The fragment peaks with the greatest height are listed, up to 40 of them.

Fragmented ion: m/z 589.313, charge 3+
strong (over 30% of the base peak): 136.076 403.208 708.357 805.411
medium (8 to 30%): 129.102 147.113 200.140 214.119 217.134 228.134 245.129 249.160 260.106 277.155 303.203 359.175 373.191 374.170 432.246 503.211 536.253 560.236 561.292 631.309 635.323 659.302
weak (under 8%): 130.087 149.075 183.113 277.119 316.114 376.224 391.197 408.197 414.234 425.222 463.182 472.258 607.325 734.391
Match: YLMQVVNIPFEEGVK (near certain, 99%)
Modifications: none | Molecular formula: C82H128N18O23S | Theoretical neutral mass: 1764.9120 Da | Cleavages seen: 11 of 14 | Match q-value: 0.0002 | Protein: ATP synthase F(0) complex subunit e, mitochondrial (CELE_R04F11.2, Q21732) | Location: 82-96 | Precursor neutral mass: 1764.917 Da | Stretches of unproven order: Y1-L2, N7-I8, G13-V14
Assignments:
  129.10 y1-H2O+
  130.09 y1-NH3+
  136.08 imm Y
  147.11 y1+
  200.14 QV-CO internal
  214.12 VN internal
  217.13 PF-CO internal
  228.13 QV internal
  245.13 PF internal
  249.16 a2+
  260.11 MQ internal
  277.12 FE internal
  277.16 b2+
  303.20 y3+
  316.11 EEG internal
  359.18 MQV internal
  373.19 LMQ internal
  374.17 PFE internal
  403.21 y7++
  408.20 b3+
  414.23 y4-H2O+
  432.25 y4+
  463.18 FEEG internal
  472.26 LMQV internal
  503.21 PFEE internal
  536.25 b4+
  560.24 PFEEG internal
  561.29 y5+
  607.33 y11-NH3++
  635.32 b5+
  659.30 PFEEGV internal
  708.36 y6+
  734.39 b6+
  805.41 y7+

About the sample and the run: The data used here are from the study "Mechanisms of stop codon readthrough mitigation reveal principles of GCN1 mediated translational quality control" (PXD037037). The study covers Caenorhabditis elegans and Homo sapiens. The digestion used trypsin. Run on Q Exactive HF, fragmented with HCD.